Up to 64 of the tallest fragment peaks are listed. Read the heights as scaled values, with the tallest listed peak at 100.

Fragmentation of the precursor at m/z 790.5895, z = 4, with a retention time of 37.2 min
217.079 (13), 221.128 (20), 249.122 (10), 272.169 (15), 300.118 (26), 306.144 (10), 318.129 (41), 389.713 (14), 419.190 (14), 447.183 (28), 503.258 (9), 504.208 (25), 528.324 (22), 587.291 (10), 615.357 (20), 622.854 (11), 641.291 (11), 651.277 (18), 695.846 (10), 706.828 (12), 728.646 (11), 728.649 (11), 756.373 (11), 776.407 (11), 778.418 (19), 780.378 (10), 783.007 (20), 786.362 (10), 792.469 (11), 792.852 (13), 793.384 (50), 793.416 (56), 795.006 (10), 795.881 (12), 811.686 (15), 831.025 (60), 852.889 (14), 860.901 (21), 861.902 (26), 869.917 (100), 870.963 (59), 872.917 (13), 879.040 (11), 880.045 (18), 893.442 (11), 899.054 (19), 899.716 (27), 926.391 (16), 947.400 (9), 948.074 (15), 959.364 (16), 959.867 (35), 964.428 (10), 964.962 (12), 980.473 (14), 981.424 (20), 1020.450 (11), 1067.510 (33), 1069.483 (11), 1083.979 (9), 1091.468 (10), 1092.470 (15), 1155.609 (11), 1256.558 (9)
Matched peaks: [(272.169, "y2"), (528.324, "y5"), (615.357, "y6"), (778.418, "y7"), (389.713, "y7(2+)"), (893.442, "y8"), (980.473, "y9"), (1067.510, "y10"), (1092.470, "y21(2+)"), (728.649, "y21(3+)"), (783.007, "y22(3+)"), (831.025, "y24(3+)"), (880.045, "y25(3+)"), (899.054, "y26(3+)"), (948.074, "y27(3+)"), (217.079, "b2"), (318.129, "b3"), (300.118, "b3-H2O"), (447.183, "b4-H2O"), (504.208, "b5-H2O"), (651.277, "b6-H2O"), (306.144, "int TFG")]
First choice: SETFGFGSYGEDSRDEAGEASSDYSGAKPR
Estimated confidence: probable
Chemical formula: C132H191N37O54; Intensity explained: 37%; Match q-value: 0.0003; Observed mass: 3158.329 Da; Residues whose order the peaks leave open: S1-E2, G7-S8, G10-A20, G26-K28, P29-R30

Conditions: The origin of the sample is Arabidopsis thaliana. Sample conditions: extract: IgG bead affinity purification, in-gel tryptic digest. Proteolysis was carried out with trypsin. The data come from maXis.